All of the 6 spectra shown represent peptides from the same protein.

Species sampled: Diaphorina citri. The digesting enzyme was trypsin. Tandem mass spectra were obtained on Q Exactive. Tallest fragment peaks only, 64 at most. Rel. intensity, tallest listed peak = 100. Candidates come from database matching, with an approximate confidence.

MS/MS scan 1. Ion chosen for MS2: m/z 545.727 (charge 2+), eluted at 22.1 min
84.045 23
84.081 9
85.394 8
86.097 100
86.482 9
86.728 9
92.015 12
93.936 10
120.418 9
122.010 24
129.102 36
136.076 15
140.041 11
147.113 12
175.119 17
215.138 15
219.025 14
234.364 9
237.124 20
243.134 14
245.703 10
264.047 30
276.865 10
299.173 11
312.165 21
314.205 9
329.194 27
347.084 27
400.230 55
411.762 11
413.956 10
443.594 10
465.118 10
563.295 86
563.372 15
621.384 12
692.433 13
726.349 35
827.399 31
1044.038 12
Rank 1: C[Methylthio]NTYYAPGR
Confidence in the match: 99%
Annotation: y(5) 563.295 | y(4) 400.230 | y(6) 726.349 | y(7) 827.399 | b(2) 264.047 | b(3)-H2O 347.084 | y(3) 329.194 | a(1) 122.010 | y(3)-NH3 312.165 | y(1) 175.119 | imm Y 136.076

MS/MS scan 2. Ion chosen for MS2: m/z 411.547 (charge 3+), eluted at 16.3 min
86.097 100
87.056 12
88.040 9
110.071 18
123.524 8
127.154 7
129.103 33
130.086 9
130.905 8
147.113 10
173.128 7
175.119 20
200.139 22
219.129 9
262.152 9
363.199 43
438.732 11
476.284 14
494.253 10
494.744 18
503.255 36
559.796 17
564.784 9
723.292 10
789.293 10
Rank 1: NLERDELTSR
Confidence in the match: 99%
Annotation: imm L/I 86.097 | y(3) 363.199 | y(8)^2+ 503.255 | a(2) 200.139 | y(1) 175.119 | y(8)-NH3^2+ 494.744 | y(9)^2+ 559.796 | y(4) 476.284 | a(1) 87.056 | y(7)^2+ 438.732 | y(2) 262.152 | imm D 88.040

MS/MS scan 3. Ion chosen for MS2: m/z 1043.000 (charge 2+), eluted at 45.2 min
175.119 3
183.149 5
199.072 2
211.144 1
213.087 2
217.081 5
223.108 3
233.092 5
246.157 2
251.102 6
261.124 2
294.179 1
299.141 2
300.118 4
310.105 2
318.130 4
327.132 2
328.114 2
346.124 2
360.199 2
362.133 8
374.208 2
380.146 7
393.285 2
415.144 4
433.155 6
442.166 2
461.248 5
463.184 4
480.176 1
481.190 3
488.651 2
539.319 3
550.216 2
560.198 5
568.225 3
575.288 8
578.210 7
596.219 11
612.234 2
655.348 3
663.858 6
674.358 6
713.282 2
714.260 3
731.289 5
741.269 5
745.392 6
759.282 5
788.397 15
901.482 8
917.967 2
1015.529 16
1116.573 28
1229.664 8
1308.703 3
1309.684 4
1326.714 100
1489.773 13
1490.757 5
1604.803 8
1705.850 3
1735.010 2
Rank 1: YSETDYPITNLNVNTNAR
Confidence in the match: 99%
Annotation: y(12) 1326.714 | y(10) 1116.573 | y(9) 1015.529 | y(7) 788.397 | y(13) 1489.773 | b(5) 596.219 | y(5) 575.288 | y(8) 901.482 | y(14) 1604.803 | b(3)-H2O 362.133 | y(11) 1229.664 | b(5)-H2O 578.210 | b(3) 380.146 | int. SETD 433.155 | y(12)^2+ 663.858 | b(2) 251.102 | y(6) 674.358 | y(13)^2+ 745.392 | b(6)-H2O 741.269 | a(6) 731.289 | b(6) 759.282 | y(4) 461.248 | int. SE 217.081 | b(2)-H2O 233.092 | int. PI-CO 183.149 | y(12)-NH3 1309.684 | int. SET-H2O 300.118 | int. SET 318.130 | b(4)-H2O 463.184 | y(12)-NH3^2+ 655.348 | y(15) 1705.850 | a(2) 223.108 | b(4) 481.190 | int. PITNL 539.319 | y(1) 175.119 | y(12)-H2O 1308.703 | a(5) 568.225 | y(2) 246.157 | int. ETD 346.124 | int. ETD-H2O 328.114 | int. YPI 374.208 | int. SE-H2O 199.072 | int. YP 261.124 | y(3) 360.199 | int. PI 211.144

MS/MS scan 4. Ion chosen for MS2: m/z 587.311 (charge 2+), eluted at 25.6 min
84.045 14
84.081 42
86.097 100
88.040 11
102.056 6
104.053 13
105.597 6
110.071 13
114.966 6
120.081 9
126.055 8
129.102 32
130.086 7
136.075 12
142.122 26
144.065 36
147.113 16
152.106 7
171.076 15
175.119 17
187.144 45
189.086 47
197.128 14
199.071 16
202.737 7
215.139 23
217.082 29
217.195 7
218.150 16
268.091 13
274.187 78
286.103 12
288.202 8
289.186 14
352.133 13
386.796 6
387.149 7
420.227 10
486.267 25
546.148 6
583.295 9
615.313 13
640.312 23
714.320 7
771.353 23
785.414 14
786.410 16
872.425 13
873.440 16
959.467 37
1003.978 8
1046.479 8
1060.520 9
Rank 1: ITSSGLEPDVR
Confidence in the match: 99%
Annotation: imm L/I 86.097 | y(2) 274.187 | a(2) 187.144 | y(9) 959.467 | y(4) 486.267 | b(2) 215.139 | y(1) 175.119 | b(8) 785.414 | b(2)-H2O 197.128 | imm E-H2O 84.045 | y(5) 615.313 | imm D 88.040 | y(10) 1060.520 | imm E 102.056
Probable second peptide in the scan: DTSTMGYMAAK, charge 2, m/z 588.26; its peaks: y(1) 147.113 | b(2) 217.082 | y(2) 218.150 | y(3) 289.186 | y(4) 420.227 | y(6) 640.312 | y(7) 771.353

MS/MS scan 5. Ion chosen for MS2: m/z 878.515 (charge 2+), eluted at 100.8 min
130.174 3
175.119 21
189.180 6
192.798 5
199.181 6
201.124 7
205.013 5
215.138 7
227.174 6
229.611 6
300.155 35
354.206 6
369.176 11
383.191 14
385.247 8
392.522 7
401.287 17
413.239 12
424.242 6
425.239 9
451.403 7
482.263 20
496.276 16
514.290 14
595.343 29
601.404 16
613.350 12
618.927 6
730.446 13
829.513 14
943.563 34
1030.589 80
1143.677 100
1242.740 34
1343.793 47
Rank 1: ADLLTVLSNVESILIR
Confidence in the match: 99%
Annotation: y(10) 1143.677 | y(9) 1030.589 | y(12) 1343.793 | b(3) 300.155 | y(11) 1242.740 | y(8) 943.563 | b(6)-H2O 595.343 | y(1) 175.119 | y(3) 401.287 | b(5)-H2O 496.276 | y(5) 601.404 | b(5) 514.290 | y(7) 829.513 | y(6) 730.446 | b(6) 613.350 | b(4) 413.239 | a(4) 385.247 | int. TV 201.124 | int. LT 215.138 | int. LL 227.174 | int. LL-CO 199.181

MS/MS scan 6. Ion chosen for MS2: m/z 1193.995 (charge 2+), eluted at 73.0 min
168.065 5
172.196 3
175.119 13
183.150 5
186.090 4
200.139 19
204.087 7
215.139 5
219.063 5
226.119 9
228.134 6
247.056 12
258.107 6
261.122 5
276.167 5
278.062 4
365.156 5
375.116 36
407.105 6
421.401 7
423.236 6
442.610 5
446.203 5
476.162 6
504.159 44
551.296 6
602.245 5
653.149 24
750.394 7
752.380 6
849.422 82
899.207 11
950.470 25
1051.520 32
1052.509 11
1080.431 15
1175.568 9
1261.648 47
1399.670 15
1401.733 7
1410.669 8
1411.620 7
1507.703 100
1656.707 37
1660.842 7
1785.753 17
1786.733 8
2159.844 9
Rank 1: NIPC[Methylthio]QEC[Methylthio]PC[Methylthio]PLTTPSNQFTR
Confidence in the match: 99%
Annotation: y(13) 1507.703 | y(7) 849.422 | y(11) 1261.648 | int. PC[Methylthio]QE 504.159 | y(14) 1656.707 | int. PC[Methylthio]Q 375.116 | y(9) 1051.520 | y(8) 950.470 | a(2) 200.139 | y(15) 1785.753 | y(18)^2+ 1080.431 | y(1) 175.119 | int. PC[Methylthio] 247.056 | y(18) 2159.844 | y(12) 1410.669 | y(3) 423.236 | int. QE 258.107 | int. C[Methylthio]QE 407.105 | y(6) 752.380 | b(2) 228.134 | y(4) 551.296 | int. PC[Methylthio]-CO 219.063 | b(5) 602.245 | int. LT 215.139 | y(2) 276.167 | int. C[Methylthio]Q 278.062

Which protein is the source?
Basement membrane-specific heparan sulfate proteoglycan core protein (LOC103509453, A0A3Q0ITJ2).